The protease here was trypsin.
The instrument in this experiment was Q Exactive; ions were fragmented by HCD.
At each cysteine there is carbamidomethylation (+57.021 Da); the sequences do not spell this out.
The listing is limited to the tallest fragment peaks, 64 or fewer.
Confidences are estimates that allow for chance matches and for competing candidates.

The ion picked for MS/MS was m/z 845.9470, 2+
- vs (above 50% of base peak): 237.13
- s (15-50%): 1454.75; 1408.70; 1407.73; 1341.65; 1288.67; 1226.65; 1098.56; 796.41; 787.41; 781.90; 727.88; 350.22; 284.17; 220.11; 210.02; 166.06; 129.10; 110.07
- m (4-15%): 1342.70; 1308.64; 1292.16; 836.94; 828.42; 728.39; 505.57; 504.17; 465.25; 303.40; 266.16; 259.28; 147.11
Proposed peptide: VHLDKNQQTTIEHK [99%]
Modified residues: none
Calculated mass: 1689.8798 Da
Error: -0.2 ppm
Matched intensity: 64%
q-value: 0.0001
Annotated peaks: 110.07 H immonium | 129.10 y1-18 | 147.11 y1 | 237.13 b2 | 266.16 y2-18 | 284.17 y2 | 350.22 b3 | 465.25 b4 | 727.88 y12^2 | 728.39 y6 | 787.41 y13-18^2 | 796.41 y13^2 | 836.94 p-18^2 | 1098.56 y9 | 1226.65 y10 | 1407.73 b12 | 1454.75 y12